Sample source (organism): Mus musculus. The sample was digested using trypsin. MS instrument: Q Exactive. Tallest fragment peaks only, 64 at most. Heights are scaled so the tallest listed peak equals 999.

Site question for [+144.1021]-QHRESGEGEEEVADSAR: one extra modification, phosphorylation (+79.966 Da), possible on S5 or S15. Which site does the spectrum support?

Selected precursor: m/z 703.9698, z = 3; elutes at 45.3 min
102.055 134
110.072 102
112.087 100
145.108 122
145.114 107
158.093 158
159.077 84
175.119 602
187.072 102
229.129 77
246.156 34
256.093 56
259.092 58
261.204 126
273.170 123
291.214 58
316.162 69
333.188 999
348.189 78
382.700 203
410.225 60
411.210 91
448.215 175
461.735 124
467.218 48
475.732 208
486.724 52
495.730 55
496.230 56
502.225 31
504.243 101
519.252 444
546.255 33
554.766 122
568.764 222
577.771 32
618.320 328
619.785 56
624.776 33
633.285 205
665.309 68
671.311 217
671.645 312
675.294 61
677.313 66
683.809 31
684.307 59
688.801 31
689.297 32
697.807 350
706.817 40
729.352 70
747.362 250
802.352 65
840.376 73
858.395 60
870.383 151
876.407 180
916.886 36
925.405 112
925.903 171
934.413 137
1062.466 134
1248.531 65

The site is S5, that is, [+144.1021]-QHRES[+79.9663]GEGEEEVADSAR. Putting the modification on S5 matches y3 at 333.188, y5 at 519.252 and y6 at 618.320; putting it on S15 does not.

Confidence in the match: 99%
Marked peaks: 333.188 y3; 175.119 y1; 519.252 y5; 697.807 b11-H3PO4²⁺; 618.320 y6; 671.645 p-H3PO4³⁺ 13C; 747.362 y7; 568.764 b9-H3PO4²⁺; 671.311 p-H3PO4³⁺; 475.732 b7-H3PO4²⁺; 633.285 b10-H3PO4²⁺; 382.700 b5-H3PO4²⁺; 876.407 y8; 448.215 y4; 158.093 y1-NH3; 870.383 y16-H3PO4²⁺; 102.055 imm E; 1062.466 y10; 273.170 b1; 145.108 cleaved tag; 187.072 internal GE; 110.072 imm H; 504.243 b8-H3PO4²⁺; 112.087 imm R-NH3; 411.210 b6-H3PO4²⁺; 159.077 internal SA; 348.189 b4²⁺; 229.129 y2-NH3; 840.376 b14-H3PO4²⁺; 729.352 y7-H2O; 316.162 y3-NH3; 1248.531 y12; 858.395 y8-H2O; 410.225 b2; 259.092 internal EE; 246.156 y2; 624.776 y12²⁺; 502.225 y5-NH3